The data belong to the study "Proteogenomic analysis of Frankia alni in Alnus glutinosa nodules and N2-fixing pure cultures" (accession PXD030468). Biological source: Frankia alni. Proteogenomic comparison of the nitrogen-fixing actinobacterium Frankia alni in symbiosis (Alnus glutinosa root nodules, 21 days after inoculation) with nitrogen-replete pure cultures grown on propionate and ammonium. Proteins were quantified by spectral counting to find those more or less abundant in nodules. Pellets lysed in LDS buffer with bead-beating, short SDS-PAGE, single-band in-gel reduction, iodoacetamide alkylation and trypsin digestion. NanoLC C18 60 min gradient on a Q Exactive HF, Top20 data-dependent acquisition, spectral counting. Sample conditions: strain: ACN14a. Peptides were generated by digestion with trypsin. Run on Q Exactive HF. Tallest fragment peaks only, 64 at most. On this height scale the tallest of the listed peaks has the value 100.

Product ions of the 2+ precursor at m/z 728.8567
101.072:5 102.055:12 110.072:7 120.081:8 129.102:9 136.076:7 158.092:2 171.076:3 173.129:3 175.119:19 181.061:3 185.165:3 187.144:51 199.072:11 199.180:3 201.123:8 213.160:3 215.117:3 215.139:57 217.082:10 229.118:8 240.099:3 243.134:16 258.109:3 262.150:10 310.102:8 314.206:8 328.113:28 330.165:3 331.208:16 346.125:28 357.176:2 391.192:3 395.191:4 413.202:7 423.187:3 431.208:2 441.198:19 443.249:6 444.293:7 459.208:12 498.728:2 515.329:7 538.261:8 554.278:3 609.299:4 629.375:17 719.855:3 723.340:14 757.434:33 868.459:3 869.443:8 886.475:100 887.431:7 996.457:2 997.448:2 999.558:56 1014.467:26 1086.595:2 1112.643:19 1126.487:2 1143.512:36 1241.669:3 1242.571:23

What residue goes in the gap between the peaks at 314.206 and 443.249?
A residue mass of 129.043, that of glutamate (E), matches the observed gap of 129.043.

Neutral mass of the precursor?
Subtract 1.00728 from the m/z and multiply the result by 2: 1455.699 Da.

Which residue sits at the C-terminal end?
Arginine, symbol R.

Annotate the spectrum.
y1	175.12
y2	262.15
y3	391.19
y4	538.26
y5	609.30
y6	723.34
y8	1014.47
y9	1143.51
y10	1242.57
b2	215.14
b3	314.21
b4	443.25
y1-NH3	158.09
y8-H2O	996.46
y8-H2O^2	498.73
y9-NH3	1126.49
b5-NH3	554.28
a2	187.14
precursor-H2O^2	719.86
internal VEQ	357.18
Imm-Q	101.07
Imm-E	102.06
Imm-F	120.08
Imm-Y	136.08

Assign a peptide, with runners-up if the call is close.
1) TLVEQYNAFESR: 99%

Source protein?
Zinc metalloendopeptidase (FRAAL4107, Q0RIC1), residues 552 to 563.

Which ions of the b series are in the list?
b2, b3 and b4.

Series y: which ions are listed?
y1, y2, y3, y4, y5, y6, y8, y9 and y10.

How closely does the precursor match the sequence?
The calculated value is m/z 728.8570, and the resulting error is -0.4 ppm.